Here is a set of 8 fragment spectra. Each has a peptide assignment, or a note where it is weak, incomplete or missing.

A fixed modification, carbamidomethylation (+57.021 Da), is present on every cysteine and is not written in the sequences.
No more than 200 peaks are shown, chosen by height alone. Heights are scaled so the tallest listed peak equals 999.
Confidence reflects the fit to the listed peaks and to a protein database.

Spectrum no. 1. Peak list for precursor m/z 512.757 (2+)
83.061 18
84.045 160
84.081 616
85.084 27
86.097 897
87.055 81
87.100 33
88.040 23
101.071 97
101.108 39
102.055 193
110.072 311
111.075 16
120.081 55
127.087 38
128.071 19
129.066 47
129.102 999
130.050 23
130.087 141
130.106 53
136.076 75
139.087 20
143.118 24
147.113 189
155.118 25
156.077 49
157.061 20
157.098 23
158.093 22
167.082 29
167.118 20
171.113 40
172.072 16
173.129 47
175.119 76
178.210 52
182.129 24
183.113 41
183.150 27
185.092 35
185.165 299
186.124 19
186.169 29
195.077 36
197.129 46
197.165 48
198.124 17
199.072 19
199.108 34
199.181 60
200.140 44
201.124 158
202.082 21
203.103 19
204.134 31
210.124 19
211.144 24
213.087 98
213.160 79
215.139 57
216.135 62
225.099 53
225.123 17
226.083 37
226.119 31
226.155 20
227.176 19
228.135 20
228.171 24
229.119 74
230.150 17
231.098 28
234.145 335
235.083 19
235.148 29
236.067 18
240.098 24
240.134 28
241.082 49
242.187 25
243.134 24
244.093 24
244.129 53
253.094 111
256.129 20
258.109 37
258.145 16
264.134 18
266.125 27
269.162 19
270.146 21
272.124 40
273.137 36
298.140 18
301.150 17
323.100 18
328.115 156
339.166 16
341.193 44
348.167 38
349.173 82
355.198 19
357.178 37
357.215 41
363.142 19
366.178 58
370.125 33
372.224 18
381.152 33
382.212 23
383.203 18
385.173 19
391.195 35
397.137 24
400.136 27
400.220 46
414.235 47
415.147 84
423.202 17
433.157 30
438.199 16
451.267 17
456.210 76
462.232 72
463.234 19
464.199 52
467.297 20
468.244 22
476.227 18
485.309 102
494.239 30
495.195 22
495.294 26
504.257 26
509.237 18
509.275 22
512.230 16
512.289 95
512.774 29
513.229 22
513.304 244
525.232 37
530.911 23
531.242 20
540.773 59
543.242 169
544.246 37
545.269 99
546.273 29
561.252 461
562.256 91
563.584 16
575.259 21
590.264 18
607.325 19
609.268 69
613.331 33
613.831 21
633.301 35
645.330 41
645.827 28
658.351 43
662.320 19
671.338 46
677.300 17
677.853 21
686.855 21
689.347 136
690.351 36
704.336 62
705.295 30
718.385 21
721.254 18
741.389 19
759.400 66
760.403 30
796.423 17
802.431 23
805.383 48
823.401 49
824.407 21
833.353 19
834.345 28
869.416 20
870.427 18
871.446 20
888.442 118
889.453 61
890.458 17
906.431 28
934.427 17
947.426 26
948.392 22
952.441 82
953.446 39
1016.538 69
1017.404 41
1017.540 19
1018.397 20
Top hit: no peptide assigned
Precursor neutral mass: 1023.499 Da

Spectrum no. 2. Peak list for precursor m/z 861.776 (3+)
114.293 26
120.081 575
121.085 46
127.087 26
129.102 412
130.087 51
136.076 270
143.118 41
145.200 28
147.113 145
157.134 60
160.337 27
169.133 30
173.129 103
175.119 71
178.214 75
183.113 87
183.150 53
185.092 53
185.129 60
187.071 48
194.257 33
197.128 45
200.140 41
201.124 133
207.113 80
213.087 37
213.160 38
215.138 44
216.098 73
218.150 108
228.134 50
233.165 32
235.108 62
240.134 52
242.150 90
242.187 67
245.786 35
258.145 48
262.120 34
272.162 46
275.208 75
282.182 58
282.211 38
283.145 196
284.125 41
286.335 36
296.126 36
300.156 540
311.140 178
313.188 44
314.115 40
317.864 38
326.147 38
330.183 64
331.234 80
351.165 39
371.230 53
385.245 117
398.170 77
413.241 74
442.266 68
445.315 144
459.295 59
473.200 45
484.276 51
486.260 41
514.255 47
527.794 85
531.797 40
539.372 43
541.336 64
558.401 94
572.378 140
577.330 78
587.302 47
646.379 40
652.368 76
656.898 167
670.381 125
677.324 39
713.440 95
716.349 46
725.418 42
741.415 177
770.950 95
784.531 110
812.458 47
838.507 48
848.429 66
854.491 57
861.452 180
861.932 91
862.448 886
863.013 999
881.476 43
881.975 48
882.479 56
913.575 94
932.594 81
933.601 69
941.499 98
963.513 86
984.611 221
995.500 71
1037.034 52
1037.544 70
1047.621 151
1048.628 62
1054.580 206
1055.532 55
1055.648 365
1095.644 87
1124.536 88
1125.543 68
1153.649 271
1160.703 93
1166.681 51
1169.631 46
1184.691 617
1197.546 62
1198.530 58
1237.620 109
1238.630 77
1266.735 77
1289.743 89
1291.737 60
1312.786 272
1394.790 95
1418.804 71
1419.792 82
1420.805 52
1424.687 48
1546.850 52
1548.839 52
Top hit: ISFYFYN[Deamidated]TQEEIDNFILGLKK (prob. 75%); alternatively ISFYFYNTQEEIDNFILGLKK with an M+1 precursor (prob. 25%)
The 1 Da shift has two readings: isotope or deamidation.
Precursor neutral mass: 2582.306 Da
Ion assignments, taking the likeliest candidate: 120.081 immonium F | 121.085 immonium F 13C | 129.102 y1-18 | 130.087 y1-17 | 136.076 immonium Y | 147.113 y1 | 173.129 a2 | 183.113 b2-18 | 201.124 b2 | 275.208 y2 | 330.183 b3-18 | 398.170 internal SFY | 445.315 y4 | 558.401 y5 | 932.594 y8 | 933.601 y8 13C | 1037.034 y17^2 | 1037.544 y17^2 13C | 1047.621 y9 | 1048.628 y9 13C | 1160.703 y10 | 1289.743 y11 | 1418.804 y12 | 1419.792 y12 13C | 1420.805 y12 13C2 | 1546.850 y13

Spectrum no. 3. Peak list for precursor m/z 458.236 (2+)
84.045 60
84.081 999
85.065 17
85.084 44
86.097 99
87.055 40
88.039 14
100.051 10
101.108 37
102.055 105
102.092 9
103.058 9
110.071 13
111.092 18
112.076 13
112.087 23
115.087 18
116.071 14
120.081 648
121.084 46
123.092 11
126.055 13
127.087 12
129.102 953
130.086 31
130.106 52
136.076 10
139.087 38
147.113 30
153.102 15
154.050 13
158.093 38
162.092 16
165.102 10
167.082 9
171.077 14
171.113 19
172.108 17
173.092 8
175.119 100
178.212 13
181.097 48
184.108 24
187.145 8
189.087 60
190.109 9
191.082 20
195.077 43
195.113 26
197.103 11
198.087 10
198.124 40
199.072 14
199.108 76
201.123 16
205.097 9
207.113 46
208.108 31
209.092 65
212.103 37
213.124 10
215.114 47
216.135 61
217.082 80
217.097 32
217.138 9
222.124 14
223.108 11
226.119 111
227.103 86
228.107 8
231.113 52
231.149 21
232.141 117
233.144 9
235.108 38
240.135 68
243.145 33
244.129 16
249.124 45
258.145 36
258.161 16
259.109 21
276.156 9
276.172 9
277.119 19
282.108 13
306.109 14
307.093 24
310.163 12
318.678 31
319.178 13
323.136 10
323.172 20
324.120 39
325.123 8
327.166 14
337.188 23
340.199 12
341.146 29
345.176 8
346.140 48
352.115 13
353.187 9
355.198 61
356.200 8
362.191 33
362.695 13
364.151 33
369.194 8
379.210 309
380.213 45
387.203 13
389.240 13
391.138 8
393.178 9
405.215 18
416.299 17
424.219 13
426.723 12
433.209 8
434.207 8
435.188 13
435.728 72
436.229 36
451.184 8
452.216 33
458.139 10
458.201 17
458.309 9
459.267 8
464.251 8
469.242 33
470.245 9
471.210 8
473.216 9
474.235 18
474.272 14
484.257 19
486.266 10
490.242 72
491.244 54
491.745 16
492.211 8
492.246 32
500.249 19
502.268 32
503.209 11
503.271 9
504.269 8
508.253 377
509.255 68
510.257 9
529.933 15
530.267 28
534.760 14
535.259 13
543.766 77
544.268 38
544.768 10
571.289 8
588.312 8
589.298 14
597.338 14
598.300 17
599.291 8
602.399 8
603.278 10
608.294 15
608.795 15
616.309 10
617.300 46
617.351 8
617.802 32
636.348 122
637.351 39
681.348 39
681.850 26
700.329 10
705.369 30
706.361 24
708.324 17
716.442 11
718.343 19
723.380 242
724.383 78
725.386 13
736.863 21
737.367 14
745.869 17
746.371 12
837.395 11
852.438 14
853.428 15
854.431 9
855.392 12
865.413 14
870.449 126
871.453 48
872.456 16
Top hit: [Acetyl]-FSKEFGR with an M+3 precursor (prob. 99%)
Elemental formula: C42H61N11O12
Monoisotopic mass: 911.4501 Da
Precursor neutral mass: 914.457 Da (M+3 peak)
Ion assignments: 84.045 immonium E-18 | 84.081 immonium K-17 | 85.084 immonium K-17 13C | 101.108 immonium K | 102.055 immonium E | 103.058 immonium E 13C | 112.087 immonium R-17 | 120.081 immonium F | 121.084 immonium F 13C | 158.093 y1-17 | 162.092 a1 | 175.119 y1 | 215.114 y2-17 | 232.141 y2 | 233.144 y2 13C | 249.124 a2 | 259.109 b2-18 | 277.119 b2 | 310.163 y5-17^2 | 318.678 y5^2 | 319.178 y5^2 13C | 327.166 internal SKE-18 | 345.176 internal SKE | 353.187 y6-18^2 | 362.191 y6^2 | 362.695 y6^2 13C | 379.210 y3 | 380.213 y3 13C | 387.203 b3-18 | 405.215 b3 | 490.242 y4-18 | 492.246 internal SKEF | 508.253 y4 | 509.255 y4 13C | 510.257 y4 13C2 | 636.348 y5 | 637.351 y5 13C | 705.369 y6-18 | 706.361 y6-17 | 723.380 y6 | 724.383 y6 13C | 725.386 y6 13C2

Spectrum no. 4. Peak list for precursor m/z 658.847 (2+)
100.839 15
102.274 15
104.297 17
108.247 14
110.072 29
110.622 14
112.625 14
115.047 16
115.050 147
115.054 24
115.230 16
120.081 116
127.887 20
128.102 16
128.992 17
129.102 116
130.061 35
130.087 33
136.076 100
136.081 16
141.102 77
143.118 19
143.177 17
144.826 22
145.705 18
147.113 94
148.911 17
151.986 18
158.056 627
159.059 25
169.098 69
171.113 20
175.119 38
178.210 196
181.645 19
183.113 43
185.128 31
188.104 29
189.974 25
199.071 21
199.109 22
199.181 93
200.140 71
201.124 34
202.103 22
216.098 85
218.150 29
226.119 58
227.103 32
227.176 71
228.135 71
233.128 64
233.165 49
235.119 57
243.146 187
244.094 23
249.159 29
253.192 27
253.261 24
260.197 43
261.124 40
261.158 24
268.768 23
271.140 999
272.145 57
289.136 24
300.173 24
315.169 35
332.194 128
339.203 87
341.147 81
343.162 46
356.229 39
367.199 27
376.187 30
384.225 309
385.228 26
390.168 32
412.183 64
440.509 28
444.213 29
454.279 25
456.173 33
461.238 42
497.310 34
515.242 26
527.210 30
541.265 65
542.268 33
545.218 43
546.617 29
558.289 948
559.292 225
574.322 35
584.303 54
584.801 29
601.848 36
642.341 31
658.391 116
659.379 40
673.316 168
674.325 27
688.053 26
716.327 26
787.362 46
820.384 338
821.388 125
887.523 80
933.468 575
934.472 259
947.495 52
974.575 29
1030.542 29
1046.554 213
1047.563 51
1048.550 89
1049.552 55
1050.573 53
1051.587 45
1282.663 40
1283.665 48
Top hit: [Acetyl]-N[Deamidated]LILFDPENAK (prob. 90%)
Elemental formula: C60H93N13O20
Monoisotopic mass: 1315.6660 Da
Precursor neutral mass: 1315.679 Da
Ion assignments: 120.081 immonium F | 129.102 y1-18 | 130.087 y1-17 | 147.113 y1 | 199.109 internal PE-28 | 199.181 internal LI-28 | 200.140 y2-18 | 201.124 y2-17 | 216.098 internal EN-28 | 218.150 y2 | 227.103 internal PE | 227.176 internal LI | 233.165 internal LF-28 | 244.094 internal EN | 261.158 internal LF | 315.169 y3-17 | 332.194 y3 | 341.147 internal PEN | 376.187 internal LFD | 412.183 internal PENA | 444.213 y4-17 | 456.173 internal DPEN | 461.238 y4 | 541.265 y5-17 | 542.268 y5-17 13C | 558.289 y5 | 559.292 y5 13C | 673.316 y6 | 674.325 y6 13C | 820.384 y7 | 821.388 y7 13C | 933.468 y8 | 934.472 y8 13C | 1046.554 y9 | 1047.563 y9 13C

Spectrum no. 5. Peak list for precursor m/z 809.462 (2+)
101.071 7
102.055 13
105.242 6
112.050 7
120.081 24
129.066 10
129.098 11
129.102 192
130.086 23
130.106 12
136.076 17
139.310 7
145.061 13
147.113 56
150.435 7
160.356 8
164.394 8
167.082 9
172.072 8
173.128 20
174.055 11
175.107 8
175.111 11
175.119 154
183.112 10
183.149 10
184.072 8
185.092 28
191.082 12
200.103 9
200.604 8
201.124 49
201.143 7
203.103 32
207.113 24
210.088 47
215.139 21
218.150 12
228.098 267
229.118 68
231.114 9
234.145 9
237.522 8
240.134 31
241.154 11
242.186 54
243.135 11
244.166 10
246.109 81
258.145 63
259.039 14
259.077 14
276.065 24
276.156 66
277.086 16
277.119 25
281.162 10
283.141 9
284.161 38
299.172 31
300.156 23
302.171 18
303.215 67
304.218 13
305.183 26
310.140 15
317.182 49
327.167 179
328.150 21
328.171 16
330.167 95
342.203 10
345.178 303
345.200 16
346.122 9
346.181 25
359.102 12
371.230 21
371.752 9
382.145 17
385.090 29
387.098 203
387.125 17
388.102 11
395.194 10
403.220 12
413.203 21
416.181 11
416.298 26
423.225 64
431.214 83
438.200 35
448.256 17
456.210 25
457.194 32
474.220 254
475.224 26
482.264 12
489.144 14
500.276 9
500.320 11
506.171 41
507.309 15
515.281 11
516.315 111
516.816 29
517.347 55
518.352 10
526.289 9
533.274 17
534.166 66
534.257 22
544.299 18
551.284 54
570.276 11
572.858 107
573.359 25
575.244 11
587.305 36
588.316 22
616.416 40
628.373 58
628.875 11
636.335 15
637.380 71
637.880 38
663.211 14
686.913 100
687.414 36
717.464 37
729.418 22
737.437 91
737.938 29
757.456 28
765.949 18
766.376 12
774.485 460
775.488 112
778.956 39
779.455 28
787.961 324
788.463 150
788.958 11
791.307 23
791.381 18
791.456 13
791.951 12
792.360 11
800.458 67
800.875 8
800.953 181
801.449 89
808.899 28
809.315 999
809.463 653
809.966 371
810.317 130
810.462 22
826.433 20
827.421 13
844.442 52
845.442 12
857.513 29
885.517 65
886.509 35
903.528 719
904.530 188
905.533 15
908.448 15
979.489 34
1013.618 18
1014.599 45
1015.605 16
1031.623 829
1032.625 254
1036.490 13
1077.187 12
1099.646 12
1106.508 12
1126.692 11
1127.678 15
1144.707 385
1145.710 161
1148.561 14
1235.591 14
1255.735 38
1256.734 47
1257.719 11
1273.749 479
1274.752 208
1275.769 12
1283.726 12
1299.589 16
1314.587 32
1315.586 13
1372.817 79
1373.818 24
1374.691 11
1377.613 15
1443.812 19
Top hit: [Acetyl]-TTVEIKEGTVTLKR with an M+1 precursor (prob. 99%)
Elemental formula: C70H125N19O24
Monoisotopic mass: 1615.9145 Da
Precursor neutral mass: 1616.909 Da (M+1 peak)
Ion assignments: 102.055 immonium E | 173.128 internal TV-28 | 175.119 y1 | 183.112 internal TV-18 | 201.124 internal TV | 215.139 internal TL | 229.118 internal VE | 240.134 internal KE-18 | 242.186 internal IK | 243.135 internal EI | 258.145 internal KE | 284.161 internal TVT-18 | 302.171 internal TVT | 303.215 y2 | 304.218 y2 13C | 330.167 internal TVE | 342.203 internal VEI | 371.230 internal EIK | 416.298 y3 | 500.276 internal EIKE | 500.320 y4-17 | 507.309 y9-18^2 | 516.315 y9^2 | 516.816 y9^2 13C | 517.347 y4 | 518.352 y4 13C | 572.858 y10^2 | 573.359 y10^2 13C | 616.416 y5 | 628.373 y11-18^2 | 628.875 y11-18^2 13C | 637.380 y11^2 | 637.880 y11^2 13C | 686.913 y12^2 | 687.414 y12^2 13C | 717.464 y6 | 737.437 y13^2 | 737.938 y13^2 13C | 757.456 y7-17 | 774.485 y7 | 775.488 y7 13C | 800.458 precursor-17^2 | 800.953 precursor-17^2 13C | 801.449 precursor-17^2 13C2 | 885.517 y8-18 | 886.509 y8-17 | 903.528 y8 | 904.530 y8 13C | 905.533 y8 13C2 | 1013.618 y9-18 | 1014.599 y9-17 | 1015.605 y9-17 13C | 1031.623 y9 | 1032.625 y9 13C | 1126.692 y10-18 | 1127.678 y10-17 | 1144.707 y10 | 1145.710 y10 13C | 1255.735 y11-18 | 1256.734 y11-17 | 1257.719 y11-17 13C | 1273.749 y11 | 1274.752 y11 13C | 1275.769 y11 13C2 | 1372.817 y12 | 1373.818 y12 13C

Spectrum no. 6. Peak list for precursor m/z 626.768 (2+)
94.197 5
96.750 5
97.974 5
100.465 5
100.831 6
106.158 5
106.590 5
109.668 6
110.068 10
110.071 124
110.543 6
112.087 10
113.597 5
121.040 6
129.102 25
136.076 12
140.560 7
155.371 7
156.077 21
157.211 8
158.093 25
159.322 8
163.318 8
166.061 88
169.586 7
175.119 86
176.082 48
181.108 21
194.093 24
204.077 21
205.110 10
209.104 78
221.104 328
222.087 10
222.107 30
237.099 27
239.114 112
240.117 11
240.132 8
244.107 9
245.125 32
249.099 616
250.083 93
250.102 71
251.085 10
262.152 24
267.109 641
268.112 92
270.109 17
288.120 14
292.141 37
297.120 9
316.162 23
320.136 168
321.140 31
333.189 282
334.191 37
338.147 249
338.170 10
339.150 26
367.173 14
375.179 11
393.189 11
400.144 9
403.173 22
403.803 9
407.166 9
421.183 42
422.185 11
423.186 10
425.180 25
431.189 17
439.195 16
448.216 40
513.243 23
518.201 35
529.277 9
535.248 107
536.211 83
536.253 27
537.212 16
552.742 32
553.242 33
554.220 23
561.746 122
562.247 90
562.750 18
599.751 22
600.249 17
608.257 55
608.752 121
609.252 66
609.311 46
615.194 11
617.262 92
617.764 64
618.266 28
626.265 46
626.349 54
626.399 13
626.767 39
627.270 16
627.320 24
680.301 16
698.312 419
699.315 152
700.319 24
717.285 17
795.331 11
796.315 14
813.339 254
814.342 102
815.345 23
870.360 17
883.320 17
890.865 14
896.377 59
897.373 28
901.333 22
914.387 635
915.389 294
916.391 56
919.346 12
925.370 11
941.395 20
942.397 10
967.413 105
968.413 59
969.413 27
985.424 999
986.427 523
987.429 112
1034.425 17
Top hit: EHATDYSN[Deamidated]ASR with an M+1 precursor (prob. 99%)
Elemental formula: C50H74N16O22
Monoisotopic mass: 1250.5164 Da
Precursor neutral mass: 1251.521 Da (M+1 peak)
Ion assignments: 110.071 immonium H | 112.087 immonium R-17 | 136.076 immonium Y | 158.093 y1-17 | 175.119 y1 | 181.108 internal HA-28 | 209.104 internal HA | 239.114 a2 | 240.117 a2 13C | 245.125 y2-17 | 249.099 b2-18 | 250.102 b2-18 13C | 262.152 y2 | 267.109 b2 | 268.112 b2 13C | 270.109 internal ATD-18 | 288.120 internal ATD | 316.162 y3-17 | 320.136 b3-18 | 321.140 b3-18 13C | 333.189 y3 | 334.191 y3 13C | 338.147 b3 | 339.150 b3 13C | 421.183 b4-18 | 422.185 b4-18 13C | 425.180 internal HATD | 431.189 y4-17 | 439.195 b4 | 448.216 y4 | 535.248 y5 | 536.211 b5-18 | 536.253 y5 13C | 537.212 b5-18 13C | 552.742 y10-18^2 | 553.242 y10-18^2 13C | 554.220 b5 | 561.746 y10^2 | 562.247 y10^2 13C | 562.750 y10^2 13C2 | 617.262 precursor-18^2 | 617.764 precursor-18^2 13C | 618.266 precursor-18^2 13C2 | 626.265 precursor^2 | 626.767 precursor^2 13C | 627.270 precursor^2 13C2 | 680.301 y6-18 | 698.312 y6 | 699.315 y6 13C | 700.319 y6 13C2 | 717.285 b6 | 795.331 y7-18 | 796.315 y7-17 | 813.339 y7 | 814.342 y7 13C | 815.345 y7 13C2 | 896.377 y8-18 | 897.373 y8-18 13C | 901.333 b8-18 | 914.387 y8 | 915.389 y8 13C | 916.391 y8 13C2 | 919.346 b8 | 967.413 y9-18 | 968.413 y9-18 13C | 969.413 y9-18 13C2 | 985.424 y9 | 986.427 y9 13C | 987.429 y9 13C2

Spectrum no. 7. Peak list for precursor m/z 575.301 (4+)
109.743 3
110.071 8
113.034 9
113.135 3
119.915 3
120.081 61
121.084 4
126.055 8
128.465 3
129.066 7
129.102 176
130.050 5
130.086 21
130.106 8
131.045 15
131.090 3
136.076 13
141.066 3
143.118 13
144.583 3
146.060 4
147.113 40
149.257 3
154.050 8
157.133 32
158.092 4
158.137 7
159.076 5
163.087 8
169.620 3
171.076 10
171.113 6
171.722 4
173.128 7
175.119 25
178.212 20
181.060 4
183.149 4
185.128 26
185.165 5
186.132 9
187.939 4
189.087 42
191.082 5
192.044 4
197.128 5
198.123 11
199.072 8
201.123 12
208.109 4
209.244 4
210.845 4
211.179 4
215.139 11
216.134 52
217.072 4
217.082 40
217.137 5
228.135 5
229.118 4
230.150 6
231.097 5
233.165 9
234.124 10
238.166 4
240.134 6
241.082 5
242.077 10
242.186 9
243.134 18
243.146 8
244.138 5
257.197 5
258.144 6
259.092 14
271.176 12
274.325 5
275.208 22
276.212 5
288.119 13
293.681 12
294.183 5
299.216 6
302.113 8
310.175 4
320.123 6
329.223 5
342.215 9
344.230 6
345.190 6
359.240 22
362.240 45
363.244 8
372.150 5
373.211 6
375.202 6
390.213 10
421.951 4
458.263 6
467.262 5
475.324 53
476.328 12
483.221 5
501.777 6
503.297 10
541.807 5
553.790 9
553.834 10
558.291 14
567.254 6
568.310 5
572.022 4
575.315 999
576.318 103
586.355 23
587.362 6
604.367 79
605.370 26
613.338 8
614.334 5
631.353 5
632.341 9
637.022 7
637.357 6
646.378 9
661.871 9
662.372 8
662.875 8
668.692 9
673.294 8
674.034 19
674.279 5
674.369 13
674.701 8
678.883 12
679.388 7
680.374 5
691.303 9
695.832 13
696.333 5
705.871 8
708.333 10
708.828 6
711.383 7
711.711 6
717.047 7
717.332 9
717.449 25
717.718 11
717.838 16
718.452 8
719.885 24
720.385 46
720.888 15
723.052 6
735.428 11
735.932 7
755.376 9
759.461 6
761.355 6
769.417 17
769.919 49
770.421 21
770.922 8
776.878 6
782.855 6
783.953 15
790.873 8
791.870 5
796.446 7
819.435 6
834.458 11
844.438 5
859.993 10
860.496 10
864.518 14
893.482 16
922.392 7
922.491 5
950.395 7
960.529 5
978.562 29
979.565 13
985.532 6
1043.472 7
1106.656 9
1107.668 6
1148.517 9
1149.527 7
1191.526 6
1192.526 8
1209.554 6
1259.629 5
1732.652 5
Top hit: none found
Precursor neutral mass: 2297.175 Da

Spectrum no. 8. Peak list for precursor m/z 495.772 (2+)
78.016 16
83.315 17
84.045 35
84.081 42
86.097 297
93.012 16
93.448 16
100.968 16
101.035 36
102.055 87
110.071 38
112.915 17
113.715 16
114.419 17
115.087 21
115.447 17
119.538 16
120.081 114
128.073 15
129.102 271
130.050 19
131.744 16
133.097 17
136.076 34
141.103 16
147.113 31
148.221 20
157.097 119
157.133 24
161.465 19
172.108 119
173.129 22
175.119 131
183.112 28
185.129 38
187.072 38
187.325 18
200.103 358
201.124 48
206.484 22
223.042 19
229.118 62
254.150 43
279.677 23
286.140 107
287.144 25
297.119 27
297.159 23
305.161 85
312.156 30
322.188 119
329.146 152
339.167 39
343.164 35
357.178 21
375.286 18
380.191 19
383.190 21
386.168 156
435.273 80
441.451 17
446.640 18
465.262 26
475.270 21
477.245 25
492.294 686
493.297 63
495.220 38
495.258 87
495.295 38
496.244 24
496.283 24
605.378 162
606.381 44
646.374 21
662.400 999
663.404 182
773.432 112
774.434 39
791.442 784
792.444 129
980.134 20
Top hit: [Acetyl]-GVEGIGLFR with an M+1 precursor (prob. 90%)
Elemental formula: C45H72N12O13
Monoisotopic mass: 988.5342 Da
Precursor neutral mass: 989.529 Da (M+1 peak)
Ion assignments: 84.045 immonium E-18 | 86.097 immonium L/I | 102.055 immonium E | 120.081 immonium F | 175.119 y1 | 187.072 internal EG | 201.124 internal VE-28 | 229.118 internal VE | 286.140 internal VEG | 287.144 internal VEG 13C | 305.161 y2-17 | 322.188 y2 | 357.178 internal EGIG | 435.273 y3 | 475.270 y4-17 | 492.294 y4 | 493.297 y4 13C | 605.378 y5 | 606.381 y5 13C | 662.400 y6 | 663.404 y6 13C | 773.432 y7-18 | 774.434 y7-18 13C | 791.442 y7 | 792.444 y7 13C

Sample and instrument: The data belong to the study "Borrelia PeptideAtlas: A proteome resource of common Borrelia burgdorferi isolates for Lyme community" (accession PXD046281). This one is from Borreliella burgdorferi. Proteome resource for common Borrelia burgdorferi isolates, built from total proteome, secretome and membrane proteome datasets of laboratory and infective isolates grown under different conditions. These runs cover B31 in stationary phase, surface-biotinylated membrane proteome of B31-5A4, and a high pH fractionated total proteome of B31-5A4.